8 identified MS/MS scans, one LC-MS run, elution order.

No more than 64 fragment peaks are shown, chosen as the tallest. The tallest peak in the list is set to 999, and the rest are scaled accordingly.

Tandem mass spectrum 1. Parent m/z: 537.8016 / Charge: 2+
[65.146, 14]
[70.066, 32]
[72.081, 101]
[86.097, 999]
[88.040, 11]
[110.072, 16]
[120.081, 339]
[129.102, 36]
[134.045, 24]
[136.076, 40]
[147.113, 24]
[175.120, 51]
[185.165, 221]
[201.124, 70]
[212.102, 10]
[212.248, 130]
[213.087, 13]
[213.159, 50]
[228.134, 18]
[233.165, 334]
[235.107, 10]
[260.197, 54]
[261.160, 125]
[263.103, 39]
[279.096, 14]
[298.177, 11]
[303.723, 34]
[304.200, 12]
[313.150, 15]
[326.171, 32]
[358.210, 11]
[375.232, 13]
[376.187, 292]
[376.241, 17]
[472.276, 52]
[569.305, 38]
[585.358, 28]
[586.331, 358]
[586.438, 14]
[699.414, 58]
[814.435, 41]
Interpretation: LFDIPNTVR (0.99)
Formula: C49H79N13O14; Precursor error: +1.6 ppm; Cleavages seen: 5 of 8; Taxon: Fructobacillus tropaeoli; Precursor neutral mass: 1073.589 Da; Residues whose order the peaks leave open: L1-F2, I4-P5, T7-V8
Peaks accounted for:
[65.146, 14] n/a
[70.066, 32] immonium P
[72.081, 101] immonium V
[86.097, 999] immonium L/I
[88.040, 11] immonium D
[110.072, 16] n/a
[120.081, 339] immonium F
[129.102, 36] n/a
[134.045, 24] n/a
[136.076, 40] n/a
[147.113, 24] n/a
[175.120, 51] y1
[185.165, 221] n/a
[201.124, 70] int(TV)
[212.102, 10] int(PN)
[212.248, 130] n/a
[213.087, 13] n/a
[213.159, 50] n/a
[228.134, 18] n/a
[233.165, 334] a2
[235.107, 10] int(FD-CO)
[260.197, 54] n/a
[261.160, 125] b2
[263.103, 39] int(FD)
[279.096, 14] n/a
[298.177, 11] n/a
[303.723, 34] n/a
[304.200, 12] n/a
[313.150, 15] int(PNT)
[326.171, 32] int(DIP)
[358.210, 11] y3-NH3
[375.232, 13] y3
[376.187, 292] b3
[376.241, 17] n/a
[472.276, 52] n/a
[569.305, 38] y5-NH3
[585.358, 28] n/a
[586.331, 358] b5
[586.438, 14] n/a
[699.414, 58] y6
[814.435, 41] y7

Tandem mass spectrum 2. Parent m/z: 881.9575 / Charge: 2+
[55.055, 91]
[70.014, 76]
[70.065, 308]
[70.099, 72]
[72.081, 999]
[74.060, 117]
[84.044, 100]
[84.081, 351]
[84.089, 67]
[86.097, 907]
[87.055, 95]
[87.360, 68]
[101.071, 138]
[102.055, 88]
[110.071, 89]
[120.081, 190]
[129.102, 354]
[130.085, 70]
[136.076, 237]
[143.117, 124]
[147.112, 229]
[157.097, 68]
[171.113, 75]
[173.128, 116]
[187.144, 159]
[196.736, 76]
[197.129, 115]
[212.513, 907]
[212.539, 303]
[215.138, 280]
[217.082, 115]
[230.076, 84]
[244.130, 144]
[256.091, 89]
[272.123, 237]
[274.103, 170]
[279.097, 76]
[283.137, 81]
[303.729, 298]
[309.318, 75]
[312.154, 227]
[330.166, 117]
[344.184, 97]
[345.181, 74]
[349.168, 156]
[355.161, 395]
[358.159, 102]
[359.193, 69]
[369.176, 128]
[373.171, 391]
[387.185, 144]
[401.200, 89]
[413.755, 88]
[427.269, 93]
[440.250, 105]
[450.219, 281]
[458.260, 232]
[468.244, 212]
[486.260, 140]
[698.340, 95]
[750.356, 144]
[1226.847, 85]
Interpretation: VGDTIETVVVSNVTSDK (0.99)
Formula: C74H127N19O30; Precursor error: +0.5 ppm; Cleavages seen: 8 of 16; Precursor neutral mass: 1761.900 Da; Residues whose order the peaks leave open: V1-G2, E6-V10, S11-V13, S15-D16
Peaks accounted for:
[55.055, 91] n/a
[70.014, 76] n/a
[70.065, 308] n/a
[70.099, 72] n/a
[72.081, 999] immonium V
[74.060, 117] immonium T
[84.044, 100] immonium E-H2O
[84.081, 351] immonium K-NH3
[84.089, 67] n/a
[86.097, 907] immonium L/I
[87.055, 95] immonium N
[87.360, 68] n/a
[101.071, 138] n/a
[102.055, 88] immonium E
[110.071, 89] n/a
[120.081, 190] n/a
[129.102, 354] a2
[130.085, 70] y1-NH3
[136.076, 237] n/a
[143.117, 124] n/a
[147.112, 229] y1
[157.097, 68] b2
[171.113, 75] n/a
[173.128, 116] n/a
[187.144, 159] int(TI-CO)
[196.736, 76] n/a
[197.129, 115] int(TI-H2O)
[212.513, 907] n/a
[212.539, 303] n/a
[215.138, 280] int(TI)
[217.082, 115] int(DT)
[230.076, 84] n/a
[244.130, 144] a3
[256.091, 89] int(GDT-H2O)
[272.123, 237] b3
[274.103, 170] int(GDT)
[279.097, 76] n/a
[283.137, 81] n/a
[303.729, 298] n/a
[309.318, 75] n/a
[312.154, 227] int(DTI-H2O)
[330.166, 117] int(DTI)
[344.184, 97] int(TIE)
[345.181, 74] n/a
[349.168, 156] y3
[355.161, 395] b4-H2O
[358.159, 102] n/a
[359.193, 69] n/a
[369.176, 128] n/a
[373.171, 391] b4
[387.185, 144] int(GDTI)
[401.200, 89] n/a
[413.755, 88] n/a
[427.269, 93] n/a
[440.250, 105] n/a
[450.219, 281] y4
[458.260, 232] a5
[468.244, 212] b5-H2O
[486.260, 140] b5
[698.340, 95] b7-H2O
[750.356, 144] y7
[1226.847, 85] n/a

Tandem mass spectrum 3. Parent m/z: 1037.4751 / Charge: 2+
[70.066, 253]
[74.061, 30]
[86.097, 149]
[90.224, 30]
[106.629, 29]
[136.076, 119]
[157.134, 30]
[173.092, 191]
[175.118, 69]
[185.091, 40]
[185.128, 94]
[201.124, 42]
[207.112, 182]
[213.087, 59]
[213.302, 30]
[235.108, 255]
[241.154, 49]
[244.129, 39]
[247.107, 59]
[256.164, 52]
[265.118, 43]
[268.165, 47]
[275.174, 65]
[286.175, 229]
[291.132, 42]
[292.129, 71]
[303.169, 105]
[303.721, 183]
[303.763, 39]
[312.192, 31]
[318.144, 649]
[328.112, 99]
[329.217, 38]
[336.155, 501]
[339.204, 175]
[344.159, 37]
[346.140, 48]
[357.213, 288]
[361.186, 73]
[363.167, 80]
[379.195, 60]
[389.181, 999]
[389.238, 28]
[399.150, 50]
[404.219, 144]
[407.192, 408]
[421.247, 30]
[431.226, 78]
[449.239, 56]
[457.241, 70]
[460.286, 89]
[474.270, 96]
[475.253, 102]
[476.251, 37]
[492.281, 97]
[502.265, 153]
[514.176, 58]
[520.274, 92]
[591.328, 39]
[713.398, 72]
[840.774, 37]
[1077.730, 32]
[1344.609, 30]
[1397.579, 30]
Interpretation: AYTALPDDADADTYMATIR (0.90)
Formula: C89H136N22O33S; Precursor error: -0.2 ppm; Cleavages seen: 7 of 18; Taxon: Fructobacillus tropaeoli; Precursor neutral mass: 2072.936 Da; Residues whose order the peaks leave open: A1-Y2, P6-Y14, A16-I18
Peaks accounted for:
[70.066, 253] immonium P
[74.061, 30] immonium T
[86.097, 149] immonium L/I
[90.224, 30] n/a
[106.629, 29] n/a
[136.076, 119] immonium Y
[157.134, 30] int(AL-CO)
[173.092, 191] int(TA)
[175.118, 69] y1
[185.091, 40] int(PD-CO)
[185.128, 94] int(AL)
[201.124, 42] n/a
[207.112, 182] a2
[213.087, 59] int(PD)
[213.302, 30] n/a
[235.108, 255] b2
[241.154, 49] n/a
[244.129, 39] n/a
[247.107, 59] int(YT-H2O)
[256.164, 52] n/a
[265.118, 43] int(YT)
[268.165, 47] int(TAL-H2O)
[275.174, 65] n/a
[286.175, 229] int(TAL)
[291.132, 42] n/a
[292.129, 71] n/a
[303.169, 105] n/a
[303.721, 183] n/a
[303.763, 39] n/a
[312.192, 31] n/a
[318.144, 649] b3-H2O
[328.112, 99] int(PDD)
[329.217, 38] n/a
[336.155, 501] b3
[339.204, 175] n/a
[344.159, 37] n/a
[346.140, 48] n/a
[357.213, 288] n/a
[361.186, 73] n/a
[363.167, 80] n/a
[379.195, 60] a4
[389.181, 999] b4-H2O
[389.238, 28] n/a
[399.150, 50] int(PDDA)
[404.219, 144] n/a
[407.192, 408] b4
[421.247, 30] n/a
[431.226, 78] n/a
[449.239, 56] int(YTAL)
[457.241, 70] n/a
[460.286, 89] y4
[474.270, 96] n/a
[475.253, 102] n/a
[476.251, 37] n/a
[492.281, 97] a5
[502.265, 153] b5-H2O
[514.176, 58] int(PDDAD)
[520.274, 92] b5
[591.328, 39] y5
[713.398, 72] n/a
[840.774, 37] n/a
[1077.730, 32] n/a
[1344.609, 30] n/a
[1397.579, 30] n/a

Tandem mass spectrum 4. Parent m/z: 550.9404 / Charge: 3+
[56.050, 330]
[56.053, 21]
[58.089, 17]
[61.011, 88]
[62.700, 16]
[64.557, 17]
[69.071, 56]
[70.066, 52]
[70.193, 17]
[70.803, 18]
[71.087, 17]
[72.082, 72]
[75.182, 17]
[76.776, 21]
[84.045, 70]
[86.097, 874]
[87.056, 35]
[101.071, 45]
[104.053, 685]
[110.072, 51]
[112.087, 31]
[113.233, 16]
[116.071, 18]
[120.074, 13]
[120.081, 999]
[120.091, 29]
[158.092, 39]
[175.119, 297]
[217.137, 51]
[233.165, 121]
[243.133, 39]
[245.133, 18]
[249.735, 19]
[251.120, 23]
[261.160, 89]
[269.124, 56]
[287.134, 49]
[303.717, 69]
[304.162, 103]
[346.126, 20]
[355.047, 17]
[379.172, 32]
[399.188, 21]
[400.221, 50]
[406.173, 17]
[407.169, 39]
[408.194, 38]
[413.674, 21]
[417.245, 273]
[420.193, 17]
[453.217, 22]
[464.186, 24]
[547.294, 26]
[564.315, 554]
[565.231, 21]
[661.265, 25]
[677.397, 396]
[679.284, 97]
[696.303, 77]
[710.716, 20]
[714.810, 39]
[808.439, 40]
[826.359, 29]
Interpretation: QGTHGTNFMIFLER (0.99)
Formula: C73H111N21O21S; Precursor error: +0.6 ppm; Cleavages seen: 8 of 13; Taxon: Fructobacillus tropaeoli; Precursor neutral mass: 1649.799 Da; Residues whose order the peaks leave open: Q1-T3, H4-N7
Peaks accounted for:
[56.050, 330] n/a
[56.053, 21] n/a
[58.089, 17] n/a
[61.011, 88] n/a
[62.700, 16] n/a
[64.557, 17] n/a
[69.071, 56] n/a
[70.066, 52] n/a
[70.193, 17] n/a
[70.803, 18] n/a
[71.087, 17] n/a
[72.082, 72] n/a
[75.182, 17] n/a
[76.776, 21] n/a
[84.045, 70] immonium E-H2O
[86.097, 874] immonium L/I
[87.056, 35] immonium N
[101.071, 45] a1
[104.053, 685] immonium M
[110.072, 51] immonium H
[112.087, 31] immonium R-NH3
[113.233, 16] n/a
[116.071, 18] n/a
[120.074, 13] n/a
[120.081, 999] immonium F
[120.091, 29] n/a
[158.092, 39] a2
[175.119, 297] y1
[217.137, 51] int(MI-CO)
[233.165, 121] int(IF-CO)
[243.133, 39] int(LE)
[245.133, 18] int(MI)
[249.735, 19] n/a
[251.120, 23] n/a
[261.160, 89] int(IF)
[269.124, 56] b3-H2O
[287.134, 49] b3
[303.717, 69] n/a
[304.162, 103] y2
[346.126, 20] n/a
[355.047, 17] n/a
[379.172, 32] n/a
[399.188, 21] n/a
[400.221, 50] y3-NH3
[406.173, 17] n/a
[407.169, 39] b4-NH3
[408.194, 38] n/a
[413.674, 21] b8-NH3++
[417.245, 273] y3
[420.193, 17] n/a
[453.217, 22] n/a
[464.186, 24] b5-NH3
[547.294, 26] n/a
[564.315, 554] y4
[565.231, 21] b6-NH3
[661.265, 25] n/a
[677.397, 396] y5
[679.284, 97] b7-NH3
[696.303, 77] b7
[710.716, 20] n/a
[714.810, 39] n/a
[808.439, 40] y6
[826.359, 29] n/a

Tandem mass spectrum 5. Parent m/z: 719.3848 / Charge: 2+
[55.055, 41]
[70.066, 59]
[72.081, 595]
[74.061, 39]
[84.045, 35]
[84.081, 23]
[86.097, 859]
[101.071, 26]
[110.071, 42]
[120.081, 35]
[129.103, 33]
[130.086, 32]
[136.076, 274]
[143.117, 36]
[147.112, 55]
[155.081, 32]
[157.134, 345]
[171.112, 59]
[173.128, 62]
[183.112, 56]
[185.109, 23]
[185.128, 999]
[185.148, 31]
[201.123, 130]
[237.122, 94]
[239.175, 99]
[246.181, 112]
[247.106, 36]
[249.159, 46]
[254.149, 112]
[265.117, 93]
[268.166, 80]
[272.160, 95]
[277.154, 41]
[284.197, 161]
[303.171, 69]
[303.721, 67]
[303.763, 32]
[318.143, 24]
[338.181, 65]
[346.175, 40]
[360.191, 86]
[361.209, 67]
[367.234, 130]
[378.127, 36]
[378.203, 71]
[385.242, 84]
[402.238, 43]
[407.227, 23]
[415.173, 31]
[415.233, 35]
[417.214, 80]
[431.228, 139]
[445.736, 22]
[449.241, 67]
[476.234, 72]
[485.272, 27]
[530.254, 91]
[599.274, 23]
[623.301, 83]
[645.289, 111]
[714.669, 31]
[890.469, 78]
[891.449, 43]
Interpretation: IAVTYPGLFDDVK (0.99)
Formula: C68H104N14O20; Precursor error: -0.1 ppm; Cleavages seen: 9 of 12; Taxon: Fructobacillus tropaeoli; Precursor neutral mass: 1436.755 Da; Residues whose order the peaks leave open: I1-A2, P6-L8
Peaks accounted for:
[55.055, 41] n/a
[70.066, 59] immonium P
[72.081, 595] immonium V
[74.061, 39] immonium T
[84.045, 35] n/a
[84.081, 23] immonium K-NH3
[86.097, 859] immonium L/I
[101.071, 26] n/a
[110.071, 42] n/a
[120.081, 35] immonium F
[129.103, 33] y1-H2O
[130.086, 32] y1-NH3
[136.076, 274] immonium Y
[143.117, 36] int(AV-CO)
[147.112, 55] y1
[155.081, 32] int(PG)
[157.134, 345] a2
[171.112, 59] int(AV)
[173.128, 62] int(VT-CO)
[183.112, 56] int(VT-H2O)
[185.109, 23] n/a
[185.128, 999] b2
[185.148, 31] n/a
[201.123, 130] int(VT)
[237.122, 94] int(TY-CO)
[239.175, 99] n/a
[246.181, 112] y2
[247.106, 36] int(TY-H2O)
[249.159, 46] n/a
[254.149, 112] int(AVT-H2O)
[265.117, 93] int(TY)
[268.166, 80] int(PGL)
[272.160, 95] int(AVT)
[277.154, 41] n/a
[284.197, 161] b3
[303.171, 69] n/a
[303.721, 67] n/a
[303.763, 32] n/a
[318.143, 24] int(YPG)
[338.181, 65] n/a
[346.175, 40] n/a
[360.191, 86] n/a
[361.209, 67] y3
[367.234, 130] b4-H2O
[378.127, 36] int(FDD)
[378.203, 71] n/a
[385.242, 84] b4
[402.238, 43] n/a
[407.227, 23] n/a
[415.173, 31] n/a
[415.233, 35] int(PGLF)
[417.214, 80] n/a
[431.228, 139] int(YPGL)
[445.736, 22] y8++
[449.241, 67] n/a
[476.234, 72] y4
[485.272, 27] n/a
[530.254, 91] n/a
[599.274, 23] n/a
[623.301, 83] y5
[645.289, 111] int(PGLFDD)
[714.669, 31] n/a
[890.469, 78] y8
[891.449, 43] n/a

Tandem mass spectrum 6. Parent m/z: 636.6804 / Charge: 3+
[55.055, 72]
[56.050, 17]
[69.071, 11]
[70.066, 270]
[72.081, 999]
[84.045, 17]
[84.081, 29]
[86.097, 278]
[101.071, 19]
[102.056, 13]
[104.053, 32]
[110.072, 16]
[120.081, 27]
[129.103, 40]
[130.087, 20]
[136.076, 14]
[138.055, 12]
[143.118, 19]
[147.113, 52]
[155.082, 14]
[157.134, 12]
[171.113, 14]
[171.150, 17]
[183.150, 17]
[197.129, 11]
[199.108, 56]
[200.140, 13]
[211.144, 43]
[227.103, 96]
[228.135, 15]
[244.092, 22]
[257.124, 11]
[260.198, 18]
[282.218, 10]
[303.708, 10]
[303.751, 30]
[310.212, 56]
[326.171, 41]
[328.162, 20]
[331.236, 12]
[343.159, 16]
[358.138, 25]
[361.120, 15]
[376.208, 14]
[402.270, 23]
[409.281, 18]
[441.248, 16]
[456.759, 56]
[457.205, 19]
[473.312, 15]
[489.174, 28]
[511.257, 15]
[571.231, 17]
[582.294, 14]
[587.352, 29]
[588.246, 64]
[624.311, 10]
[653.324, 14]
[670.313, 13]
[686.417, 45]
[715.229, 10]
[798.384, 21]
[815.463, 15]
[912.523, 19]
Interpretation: MNDQVPLVVPEVNAAALK (0.99)
Formula: C84H142N22O26S; Precursor error: +0.4 ppm; Cleavages seen: 13 of 17; Taxon: Fructobacillus tropaeoli; Precursor neutral mass: 1907.019 Da; Residues whose order the peaks leave open: M1-D3, P6-L7
Peaks accounted for:
[55.055, 72] n/a
[56.050, 17] n/a
[69.071, 11] n/a
[70.066, 270] immonium P
[72.081, 999] immonium V
[84.045, 17] immonium E-H2O
[84.081, 29] immonium K-NH3
[86.097, 278] immonium L/I
[101.071, 19] immonium Q
[102.056, 13] immonium E
[104.053, 32] immonium M
[110.072, 16] n/a
[120.081, 27] n/a
[129.103, 40] y1-H2O
[130.087, 20] y1-NH3
[136.076, 14] n/a
[138.055, 12] n/a
[143.118, 19] n/a
[147.113, 52] y1
[155.082, 14] n/a
[157.134, 12] n/a
[171.113, 14] n/a
[171.150, 17] n/a
[183.150, 17] int(PL-CO)
[197.129, 11] int(VP)
[199.108, 56] int(PE-CO)
[200.140, 13] int(QV-CO)
[211.144, 43] int(PL)
[227.103, 96] int(PE)
[228.135, 15] int(QV)
[244.092, 22] int(DQ)
[257.124, 11] int(NAA)
[260.198, 18] y2
[282.218, 10] n/a
[303.708, 10] n/a
[303.751, 30] n/a
[310.212, 56] int(VPL)
[326.171, 41] int(VPE)
[328.162, 20] int(NAAA)
[331.236, 12] y3
[343.159, 16] int(DQV)
[358.138, 25] int(NDQ)
[361.120, 15] b3
[376.208, 14] n/a
[402.270, 23] y4
[409.281, 18] int(VPLV)
[441.248, 16] n/a
[456.759, 56] y9++
[457.205, 19] int(NDQV)
[473.312, 15] y5
[489.174, 28] b4
[511.257, 15] n/a
[571.231, 17] n/a
[582.294, 14] int(PEVNAA)
[587.352, 29] y6
[588.246, 64] b5
[624.311, 10] n/a
[653.324, 14] n/a
[670.313, 13] n/a
[686.417, 45] y7
[715.229, 10] n/a
[798.384, 21] b7
[815.463, 15] y8
[912.523, 19] y9

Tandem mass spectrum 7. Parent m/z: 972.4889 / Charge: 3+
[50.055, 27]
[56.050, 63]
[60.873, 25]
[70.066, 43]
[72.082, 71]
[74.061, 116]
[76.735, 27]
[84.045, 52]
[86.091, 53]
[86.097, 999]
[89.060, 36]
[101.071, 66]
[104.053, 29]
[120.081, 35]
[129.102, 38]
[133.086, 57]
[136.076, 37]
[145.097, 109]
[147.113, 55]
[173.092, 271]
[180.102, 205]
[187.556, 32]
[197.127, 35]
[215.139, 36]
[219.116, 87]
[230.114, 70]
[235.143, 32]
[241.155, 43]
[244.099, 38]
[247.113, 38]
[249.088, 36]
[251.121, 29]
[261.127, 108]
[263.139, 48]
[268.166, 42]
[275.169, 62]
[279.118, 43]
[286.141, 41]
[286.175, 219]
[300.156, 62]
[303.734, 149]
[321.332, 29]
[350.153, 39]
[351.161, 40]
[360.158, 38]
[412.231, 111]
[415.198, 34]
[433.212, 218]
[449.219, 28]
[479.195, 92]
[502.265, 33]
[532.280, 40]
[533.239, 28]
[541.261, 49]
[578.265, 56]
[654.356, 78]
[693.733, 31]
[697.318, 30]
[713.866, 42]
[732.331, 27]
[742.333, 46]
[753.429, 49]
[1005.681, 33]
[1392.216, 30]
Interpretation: TAIM[Oxidation]VDDMIDTAGTITQGAQLVLEHGAK (0.90)
Formula: C123H207N33O44S2; Precursor error: +1.1 ppm; Cleavages seen: 9 of 27; Taxon: Fructobacillus tropaeoli; Precursor neutral mass: 2914.445 Da; Residues whose order the peaks leave open: T1-A2, D6-L21, L23-E24, G26-A27
Peaks accounted for:
[50.055, 27] n/a
[56.050, 63] n/a
[60.873, 25] n/a
[70.066, 43] n/a
[72.082, 71] immonium V
[74.061, 116] y1++
[76.735, 27] n/a
[84.045, 52] immonium E-H2O
[86.091, 53] n/a
[86.097, 999] immonium L/I
[89.060, 36] n/a
[101.071, 66] immonium Q
[104.053, 29] immonium M
[120.081, 35] n/a
[129.102, 38] y1-H2O
[133.086, 57] n/a
[136.076, 37] n/a
[145.097, 109] a2
[147.113, 55] y1
[173.092, 271] b2
[180.102, 205] n/a
[187.556, 32] n/a
[197.127, 35] int(TI-H2O)
[215.139, 36] int(TI)
[219.116, 87] int(M[Oxidation]V-CO)
[230.114, 70] int(TQ)
[235.143, 32] n/a
[241.155, 43] n/a
[244.099, 38] n/a
[247.113, 38] int(M[Oxidation]V)
[249.088, 36] n/a
[251.121, 29] n/a
[261.127, 108] int(IM[Oxidation])
[263.139, 48] n/a
[268.166, 42] b3-H2O
[275.169, 62] y3
[279.118, 43] n/a
[286.141, 41] n/a
[286.175, 219] b3
[300.156, 62] n/a
[303.734, 149] n/a
[321.332, 29] n/a
[350.153, 39] n/a
[351.161, 40] n/a
[360.158, 38] int(DMI)
[412.231, 111] y4
[415.198, 34] b4-H2O
[433.212, 218] b4
[449.219, 28] n/a
[479.195, 92] n/a
[502.265, 33] n/a
[532.280, 40] b5
[533.239, 28] n/a
[541.261, 49] n/a
[578.265, 56] n/a
[654.356, 78] y6
[693.733, 31] n/a
[697.318, 30] n/a
[713.866, 42] n/a
[732.331, 27] n/a
[742.333, 46] n/a
[753.429, 49] y7
[1005.681, 33] n/a
[1392.216, 30] n/a

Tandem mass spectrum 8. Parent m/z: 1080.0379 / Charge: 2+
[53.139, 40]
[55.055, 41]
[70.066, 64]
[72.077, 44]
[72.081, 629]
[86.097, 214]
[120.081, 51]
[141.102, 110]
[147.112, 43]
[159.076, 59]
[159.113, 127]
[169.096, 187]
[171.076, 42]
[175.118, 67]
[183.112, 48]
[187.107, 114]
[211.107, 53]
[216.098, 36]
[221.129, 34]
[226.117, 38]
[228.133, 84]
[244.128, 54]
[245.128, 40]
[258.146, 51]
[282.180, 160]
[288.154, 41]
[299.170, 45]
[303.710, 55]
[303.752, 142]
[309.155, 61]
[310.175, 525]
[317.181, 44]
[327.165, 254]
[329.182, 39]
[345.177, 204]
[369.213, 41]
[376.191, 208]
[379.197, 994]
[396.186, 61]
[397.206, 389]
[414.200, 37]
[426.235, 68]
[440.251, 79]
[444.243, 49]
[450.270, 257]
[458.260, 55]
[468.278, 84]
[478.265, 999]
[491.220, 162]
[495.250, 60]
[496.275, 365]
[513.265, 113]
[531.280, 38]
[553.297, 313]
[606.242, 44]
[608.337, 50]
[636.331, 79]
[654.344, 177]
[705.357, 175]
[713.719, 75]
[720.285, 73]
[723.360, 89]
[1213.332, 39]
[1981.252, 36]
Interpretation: [Gln->pyro-Glu]-QVVSVGTSVIPFLENDDSNR (0.99)
Formula: C93H147N25O34; Precursor error: +3.2 ppm; Cleavages seen: 11 of 19; Taxon: Fructobacillus tropaeoli; Precursor neutral mass: 2158.061 Da; Residues whose order the peaks leave open: Q1-V2, S8-E14, S18-N19
Peaks accounted for:
[53.139, 40] n/a
[55.055, 41] n/a
[70.066, 64] immonium P
[72.077, 44] n/a
[72.081, 629] immonium V
[86.097, 214] immonium L/I
[120.081, 51] immonium F
[141.102, 110] n/a
[147.112, 43] n/a
[159.076, 59] int(GT)
[159.113, 127] int(VS-CO)
[169.096, 187] int(VS-H2O)
[171.076, 42] n/a
[175.118, 67] y1
[183.112, 48] a2
[187.107, 114] int(VS)
[211.107, 53] b2
[216.098, 36] n/a
[221.129, 34] n/a
[226.117, 38] int(SVG-H2O)
[228.133, 84] n/a
[244.128, 54] int(SVG)
[245.128, 40] int(PF)
[258.146, 51] int(VGT)
[282.180, 160] a3
[288.154, 41] int(TSV)
[299.170, 45] n/a
[303.710, 55] n/a
[303.752, 142] n/a
[309.155, 61] n/a
[310.175, 525] b3
[317.181, 44] n/a
[327.165, 254] n/a
[329.182, 39] n/a
[345.177, 204] int(SVGT)
[369.213, 41] a4
[376.191, 208] y3
[379.197, 994] b4-H2O
[396.186, 61] n/a
[397.206, 389] b4
[414.200, 37] n/a
[426.235, 68] n/a
[440.251, 79] n/a
[444.243, 49] n/a
[450.270, 257] n/a
[458.260, 55] n/a
[468.278, 84] a5
[478.265, 999] b5-H2O
[491.220, 162] y4
[495.250, 60] n/a
[496.275, 365] b5
[513.265, 113] n/a
[531.280, 38] n/a
[553.297, 313] b6
[606.242, 44] y5
[608.337, 50] n/a
[636.331, 79] b7-H2O
[654.344, 177] b7
[705.357, 175] n/a
[713.719, 75] n/a
[720.285, 73] y6
[723.360, 89] b8-H2O
[1213.332, 39] n/a
[1981.252, 36] n/a

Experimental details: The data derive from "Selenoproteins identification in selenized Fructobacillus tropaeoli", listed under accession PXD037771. This one is from Fructobacillus tropaeoli. Sample details: strain: CRL 2034; material: cell-free extract; medium: MRSf; time: 24 h growth; extract: size-exclusion chromatography selenium peak fraction, trypsin digest. The digest was prepared with trypsin. Setup: Q Exactive HF, HCD.